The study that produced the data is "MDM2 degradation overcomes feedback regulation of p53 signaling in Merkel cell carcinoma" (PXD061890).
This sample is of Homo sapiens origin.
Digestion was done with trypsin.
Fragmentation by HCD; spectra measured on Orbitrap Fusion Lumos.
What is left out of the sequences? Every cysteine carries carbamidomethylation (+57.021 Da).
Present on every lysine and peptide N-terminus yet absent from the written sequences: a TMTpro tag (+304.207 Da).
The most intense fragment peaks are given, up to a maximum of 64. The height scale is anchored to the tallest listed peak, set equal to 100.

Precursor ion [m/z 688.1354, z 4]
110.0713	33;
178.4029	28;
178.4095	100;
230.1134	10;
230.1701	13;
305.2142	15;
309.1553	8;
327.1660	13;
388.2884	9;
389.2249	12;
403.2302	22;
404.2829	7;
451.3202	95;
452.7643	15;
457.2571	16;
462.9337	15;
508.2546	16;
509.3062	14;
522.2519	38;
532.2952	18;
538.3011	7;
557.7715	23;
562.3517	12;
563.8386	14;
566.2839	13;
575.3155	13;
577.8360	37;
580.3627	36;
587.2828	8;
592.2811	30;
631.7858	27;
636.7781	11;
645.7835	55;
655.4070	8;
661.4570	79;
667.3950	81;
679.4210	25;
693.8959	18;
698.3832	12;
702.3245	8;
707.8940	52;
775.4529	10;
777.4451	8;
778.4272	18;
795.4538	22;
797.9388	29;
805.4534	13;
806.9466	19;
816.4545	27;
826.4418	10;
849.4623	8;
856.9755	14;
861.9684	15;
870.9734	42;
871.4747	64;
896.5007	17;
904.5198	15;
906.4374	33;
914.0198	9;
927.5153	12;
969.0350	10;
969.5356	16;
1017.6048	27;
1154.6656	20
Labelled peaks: y1 = 451.3202, y2 = 580.3627, y3 = 667.3950, y4 = 795.4538, y5 = 896.5007, b1 = 404.2829, b4 = 805.4534, b4^2 = 403.2302, b5 = 904.5198, b5^2 = 452.7643, b6 = 1017.6048, b6^2 = 509.3062, b7 = 1154.6656, b7^2 = 577.8360, b9^2 = 707.8940, b11^2 = 806.9466, b11^3 = 538.3011, b12^2 = 870.9734, b13^2 = 927.5153, y2-H2O = 562.3517, y4-H2O = 777.4451, y4-NH3 = 778.4272, y4-H2O^2 = 389.2249, b11-H2O^2 = 797.9388, b12-H2O^2 = 861.9684, b14-H2O^2 = 969.0350, int TQ = 230.1134, int PTQ-H2O = 309.1553, int PTQ = 327.1660, int PYPTQ = 587.2828, Imm-H = 110.0713, whole tag = 305.2142, b12^2 13C = 871.4747, b14-H2O^2 13C = 969.5356
Sequence: VYTHVLHPYPTQITQSEK
Assignment confidence: 99%
Next best: none
Modifications: only the fixed ones | Chemical formula: C114[13C]14H199N27[15N]4O35 | Monoisotopic mass: 2748.5096 Da | Bonds covered: 13 of 17 | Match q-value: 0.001 | Precursor neutral mass: 2748.512 Da | Cleavage: one end was not made by the enzyme